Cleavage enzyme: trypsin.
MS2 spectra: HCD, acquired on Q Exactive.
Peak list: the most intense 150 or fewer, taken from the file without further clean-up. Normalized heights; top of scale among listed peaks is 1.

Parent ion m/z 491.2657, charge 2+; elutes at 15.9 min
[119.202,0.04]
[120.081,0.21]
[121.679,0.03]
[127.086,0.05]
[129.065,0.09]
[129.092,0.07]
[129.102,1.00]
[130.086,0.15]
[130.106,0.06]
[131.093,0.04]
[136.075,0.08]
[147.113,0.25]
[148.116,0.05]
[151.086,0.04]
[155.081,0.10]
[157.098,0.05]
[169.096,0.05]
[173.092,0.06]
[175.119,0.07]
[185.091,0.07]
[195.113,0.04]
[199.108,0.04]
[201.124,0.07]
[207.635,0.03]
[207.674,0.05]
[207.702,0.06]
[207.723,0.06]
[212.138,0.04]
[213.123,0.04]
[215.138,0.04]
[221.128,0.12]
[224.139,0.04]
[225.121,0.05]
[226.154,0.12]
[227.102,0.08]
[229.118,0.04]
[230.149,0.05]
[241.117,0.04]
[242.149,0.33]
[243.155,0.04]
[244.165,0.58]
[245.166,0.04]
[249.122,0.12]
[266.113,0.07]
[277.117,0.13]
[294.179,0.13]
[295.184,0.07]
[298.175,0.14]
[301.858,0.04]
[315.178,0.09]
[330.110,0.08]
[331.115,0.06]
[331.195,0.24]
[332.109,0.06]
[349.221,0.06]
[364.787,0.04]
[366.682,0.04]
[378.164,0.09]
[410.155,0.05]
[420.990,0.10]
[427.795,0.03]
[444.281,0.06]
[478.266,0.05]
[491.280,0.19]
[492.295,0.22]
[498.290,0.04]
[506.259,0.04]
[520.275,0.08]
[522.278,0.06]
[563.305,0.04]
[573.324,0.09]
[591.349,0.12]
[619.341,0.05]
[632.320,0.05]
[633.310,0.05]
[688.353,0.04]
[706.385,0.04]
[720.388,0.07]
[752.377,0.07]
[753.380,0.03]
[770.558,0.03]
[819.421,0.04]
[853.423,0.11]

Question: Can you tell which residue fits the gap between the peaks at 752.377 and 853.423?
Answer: The spacing comes out at 101.046. That corresponds to threonine (T), residue mass 101.048.

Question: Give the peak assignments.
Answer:
147.113: y1 +K
752.377: y6
853.423: y7 +T
230.149: b2 +KT
331.195: b3 +T
478.266: b4 +F
591.349: b5 +L
706.385: b6 +D
129.102: y1-H2O
130.086: y1-NH3
633.310: y5-H2O
212.138: b2-H2O
213.123: b2-NH3
688.353: b6-H2O
120.081: imm(F)
130.106: y1-H2O M+1
148.116: y1 M+1
753.380: y6 M+1

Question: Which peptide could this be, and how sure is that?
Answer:
1. KTTFLDEK 99%

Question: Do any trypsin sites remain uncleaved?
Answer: 1 in total, after K1.